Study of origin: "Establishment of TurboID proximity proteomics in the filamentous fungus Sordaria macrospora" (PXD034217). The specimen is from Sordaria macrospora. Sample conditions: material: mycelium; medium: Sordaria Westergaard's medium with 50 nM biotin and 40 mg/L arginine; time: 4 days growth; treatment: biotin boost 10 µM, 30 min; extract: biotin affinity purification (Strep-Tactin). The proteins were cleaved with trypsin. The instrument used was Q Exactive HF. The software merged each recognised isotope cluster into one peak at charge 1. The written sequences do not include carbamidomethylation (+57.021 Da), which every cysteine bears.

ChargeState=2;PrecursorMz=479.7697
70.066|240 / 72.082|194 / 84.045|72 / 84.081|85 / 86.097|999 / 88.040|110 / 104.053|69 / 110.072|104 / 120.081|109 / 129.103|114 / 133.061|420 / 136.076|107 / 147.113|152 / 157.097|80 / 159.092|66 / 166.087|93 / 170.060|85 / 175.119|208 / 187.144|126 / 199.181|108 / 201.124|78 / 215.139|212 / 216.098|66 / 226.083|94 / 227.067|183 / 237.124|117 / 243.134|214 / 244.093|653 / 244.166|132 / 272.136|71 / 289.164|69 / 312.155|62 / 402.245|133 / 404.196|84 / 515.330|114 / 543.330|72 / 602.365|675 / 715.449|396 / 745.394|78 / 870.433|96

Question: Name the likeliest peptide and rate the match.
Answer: DQISLINR, probability 99%

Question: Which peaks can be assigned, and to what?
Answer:
- imm Q-17, 84.05
- imm L/I, 86.10
- a1, 88.04
- y1, 175.12
- int(IS), 201.12
- a2, 216.10
- b2-18, 226.08
- b2-17, 227.07
- b2, 244.09
- y2-17, 272.14
- y2, 289.16
- y3, 402.25
- y4, 515.33
- y5, 602.37
- y6, 715.45

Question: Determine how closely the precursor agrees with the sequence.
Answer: Expected m/z 479.7694; deviation +0.5 ppm.

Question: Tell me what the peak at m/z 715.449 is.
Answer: Identity of m/z 715.449: y6 - the last 6 residues (ISLINR), charge 1+.

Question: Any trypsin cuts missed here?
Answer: Count: 0.

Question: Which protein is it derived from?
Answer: Uncharacterized protein (SMACR_04858, A0A8S9A0I2), residues 148 to 155.